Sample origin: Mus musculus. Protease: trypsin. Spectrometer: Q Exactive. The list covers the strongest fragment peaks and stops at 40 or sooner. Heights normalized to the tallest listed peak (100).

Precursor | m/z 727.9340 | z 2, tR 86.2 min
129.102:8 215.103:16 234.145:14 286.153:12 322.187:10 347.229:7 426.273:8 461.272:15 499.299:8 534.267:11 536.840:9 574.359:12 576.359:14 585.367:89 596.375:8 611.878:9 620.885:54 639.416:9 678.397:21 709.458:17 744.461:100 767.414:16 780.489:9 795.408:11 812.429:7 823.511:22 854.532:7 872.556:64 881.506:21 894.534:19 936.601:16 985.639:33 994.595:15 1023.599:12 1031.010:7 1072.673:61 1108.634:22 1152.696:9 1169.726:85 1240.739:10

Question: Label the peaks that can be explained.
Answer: y2 = 234.145; y3 = 347.229; y4 = 461.272; y5 = 574.359; y7 = 744.461; y8 = 872.556; y9 = 985.639; y10 = 1072.673; y10^2+ = 536.840; y11 = 1169.726; y11^2+ = 585.367; y12^2+ = 620.885; y13^2+ = 678.397; b2 = 215.103; b9 = 881.506; b10 = 994.595; b11 = 1108.634; y1-H2O = 129.102; y11-NH3 = 1152.696; y11-H2O^2+ = 576.359; y12-H2O^2+ = 611.878; int. PSLK = 426.273; int. PSLKGL = 596.375

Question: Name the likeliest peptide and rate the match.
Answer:
1. VDAPSLKGLINLSK: 99%

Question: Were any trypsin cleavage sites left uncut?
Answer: After K7; 1 in total.

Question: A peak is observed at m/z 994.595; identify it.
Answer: That's b10 at m/z 994.595, in other words the first 10 residues (VDAPSLKGLI), charge 1+.